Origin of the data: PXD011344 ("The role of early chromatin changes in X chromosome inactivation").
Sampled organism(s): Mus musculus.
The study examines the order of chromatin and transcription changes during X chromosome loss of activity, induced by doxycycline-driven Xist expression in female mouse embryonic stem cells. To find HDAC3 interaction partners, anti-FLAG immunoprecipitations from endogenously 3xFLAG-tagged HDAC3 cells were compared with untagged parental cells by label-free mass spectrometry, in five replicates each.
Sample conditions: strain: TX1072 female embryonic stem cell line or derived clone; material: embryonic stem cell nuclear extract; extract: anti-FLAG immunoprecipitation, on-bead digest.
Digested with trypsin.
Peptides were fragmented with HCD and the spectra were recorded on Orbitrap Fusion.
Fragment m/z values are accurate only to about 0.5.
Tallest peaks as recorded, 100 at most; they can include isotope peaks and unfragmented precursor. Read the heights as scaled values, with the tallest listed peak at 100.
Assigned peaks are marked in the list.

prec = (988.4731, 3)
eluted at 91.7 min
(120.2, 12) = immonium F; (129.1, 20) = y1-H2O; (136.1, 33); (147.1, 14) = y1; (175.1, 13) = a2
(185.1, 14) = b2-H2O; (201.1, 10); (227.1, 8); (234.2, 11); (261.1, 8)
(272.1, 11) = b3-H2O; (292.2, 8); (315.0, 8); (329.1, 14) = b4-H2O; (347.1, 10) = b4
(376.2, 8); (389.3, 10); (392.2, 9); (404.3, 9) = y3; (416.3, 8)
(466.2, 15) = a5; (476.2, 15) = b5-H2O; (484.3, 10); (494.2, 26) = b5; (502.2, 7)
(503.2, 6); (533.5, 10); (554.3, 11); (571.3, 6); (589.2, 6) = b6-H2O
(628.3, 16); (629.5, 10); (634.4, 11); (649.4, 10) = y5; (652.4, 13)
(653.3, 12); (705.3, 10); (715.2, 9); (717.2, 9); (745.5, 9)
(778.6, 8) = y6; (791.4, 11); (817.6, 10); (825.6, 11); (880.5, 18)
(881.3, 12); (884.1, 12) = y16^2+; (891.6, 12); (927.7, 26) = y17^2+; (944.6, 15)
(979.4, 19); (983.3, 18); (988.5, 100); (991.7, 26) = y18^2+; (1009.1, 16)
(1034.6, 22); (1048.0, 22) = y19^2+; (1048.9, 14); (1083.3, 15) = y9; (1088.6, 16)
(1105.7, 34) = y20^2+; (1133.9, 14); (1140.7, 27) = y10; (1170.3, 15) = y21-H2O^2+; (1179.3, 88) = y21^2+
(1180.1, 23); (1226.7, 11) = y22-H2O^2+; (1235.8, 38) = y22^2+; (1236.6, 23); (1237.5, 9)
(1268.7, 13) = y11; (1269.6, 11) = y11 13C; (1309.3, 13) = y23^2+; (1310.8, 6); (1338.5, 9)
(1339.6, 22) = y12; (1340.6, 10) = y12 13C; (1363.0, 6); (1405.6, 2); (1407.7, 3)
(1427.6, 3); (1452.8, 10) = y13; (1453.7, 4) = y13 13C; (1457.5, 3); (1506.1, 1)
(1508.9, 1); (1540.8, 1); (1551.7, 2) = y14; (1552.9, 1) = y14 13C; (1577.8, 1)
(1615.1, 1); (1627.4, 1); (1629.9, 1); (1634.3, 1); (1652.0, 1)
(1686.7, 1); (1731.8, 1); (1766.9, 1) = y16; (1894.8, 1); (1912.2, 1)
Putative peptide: DSSGFIFDLQSNTVLAQGGTFENMKEK
Confidence: 99%
Precursor error: -1.5 ppm; Matched intensity: 47%; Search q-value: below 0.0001; Taxon: Mus musculus; Residues the ladder does not order: D1-G4, N12-T13, G19-F21, N23-M24, K25-E26